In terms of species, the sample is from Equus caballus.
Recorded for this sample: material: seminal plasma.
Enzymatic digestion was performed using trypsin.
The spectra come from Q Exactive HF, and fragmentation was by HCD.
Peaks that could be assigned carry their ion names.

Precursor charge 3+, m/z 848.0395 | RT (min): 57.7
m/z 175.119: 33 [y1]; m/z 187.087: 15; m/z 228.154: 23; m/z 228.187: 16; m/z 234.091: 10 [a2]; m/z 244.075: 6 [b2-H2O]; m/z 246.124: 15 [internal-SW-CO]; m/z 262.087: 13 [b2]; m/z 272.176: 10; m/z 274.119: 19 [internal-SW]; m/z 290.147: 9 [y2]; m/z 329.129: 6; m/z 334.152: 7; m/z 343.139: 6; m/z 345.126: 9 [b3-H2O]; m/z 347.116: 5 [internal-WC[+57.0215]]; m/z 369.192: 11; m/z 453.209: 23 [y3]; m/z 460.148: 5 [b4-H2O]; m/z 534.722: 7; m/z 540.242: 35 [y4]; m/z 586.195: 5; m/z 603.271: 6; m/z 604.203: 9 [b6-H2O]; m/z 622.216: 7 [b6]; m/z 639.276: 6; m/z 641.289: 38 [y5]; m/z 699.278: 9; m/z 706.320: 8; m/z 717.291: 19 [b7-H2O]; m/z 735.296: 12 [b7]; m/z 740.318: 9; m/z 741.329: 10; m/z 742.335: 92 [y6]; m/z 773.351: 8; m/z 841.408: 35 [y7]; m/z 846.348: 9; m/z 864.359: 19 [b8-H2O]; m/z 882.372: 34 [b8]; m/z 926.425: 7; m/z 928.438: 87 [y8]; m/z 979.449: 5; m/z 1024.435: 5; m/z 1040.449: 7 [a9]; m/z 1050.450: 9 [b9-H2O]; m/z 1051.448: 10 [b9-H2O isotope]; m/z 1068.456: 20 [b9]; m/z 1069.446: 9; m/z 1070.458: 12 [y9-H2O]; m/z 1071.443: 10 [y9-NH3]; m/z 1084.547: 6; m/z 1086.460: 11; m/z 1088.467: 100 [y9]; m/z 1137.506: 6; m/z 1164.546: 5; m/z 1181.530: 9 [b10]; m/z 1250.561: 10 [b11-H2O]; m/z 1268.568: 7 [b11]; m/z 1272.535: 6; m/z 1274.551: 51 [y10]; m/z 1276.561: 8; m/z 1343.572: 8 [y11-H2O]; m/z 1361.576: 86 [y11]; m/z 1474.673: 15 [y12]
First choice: C[+57.0215]TTDGSLFWISWC[+57.0215]SVTTSYDR
How sure: 99%
Competing matches: none
Modified residues: carbamidomethylation on C1 and carbamidomethylation on C13
Theoretical neutral mass: 2541.0941 Da
Mass error: +1.0 ppm
Intensity explained: 79%
Cleavages seen: 16 of 20
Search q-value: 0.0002
Protein: Fibronectin type-II domain-containing protein (A0A3Q2I719)
Residues whose order the peaks leave open: C1-T2, T3-S6